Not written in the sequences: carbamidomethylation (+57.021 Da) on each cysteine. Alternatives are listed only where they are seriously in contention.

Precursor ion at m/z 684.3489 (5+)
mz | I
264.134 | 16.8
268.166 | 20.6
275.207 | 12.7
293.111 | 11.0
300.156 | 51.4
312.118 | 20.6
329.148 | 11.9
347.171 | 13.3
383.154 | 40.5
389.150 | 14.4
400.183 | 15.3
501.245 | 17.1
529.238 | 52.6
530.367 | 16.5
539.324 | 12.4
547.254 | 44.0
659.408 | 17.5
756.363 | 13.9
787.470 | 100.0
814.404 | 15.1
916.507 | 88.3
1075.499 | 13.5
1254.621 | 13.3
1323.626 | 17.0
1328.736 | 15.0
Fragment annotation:
mz,ion
275.207,y2 +KK
530.367,y5 +AAI
659.408,y6 +E
787.470,y8 +GA
916.507,y9 +E
1328.736,y13
329.148,b3 +QAE
400.183,b4 +A
547.254,b5 +F
312.118,b3-NH3
383.154,b4-NH3
529.238,b5-H2O
756.363,b7-H2O
293.111,internal EY
300.156,internal PTT
Possible peptides: {"QAEAFLNNQEYVLAHTEMPTTLEGAEAAIKK": "fairly confident"}
Calculated mass: 3416.6922 Da; Precursor mass error: +4.6 ppm; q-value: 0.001; Protein: Spectrin beta chain, non-erythrocytic 1 (Sptbn1, Q62261); Location: 1180-1210

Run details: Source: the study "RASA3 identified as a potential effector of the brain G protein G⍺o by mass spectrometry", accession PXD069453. Sampled organism(s): Mus musculus. Conditions of this sample: material: whole brain lysate immunoprecipitate; treatment: control IgG IP; extract: gel plug in-gel tryptic digest. Proteins were proteolysed with trypsin. Acquired on Q Exactive Plus.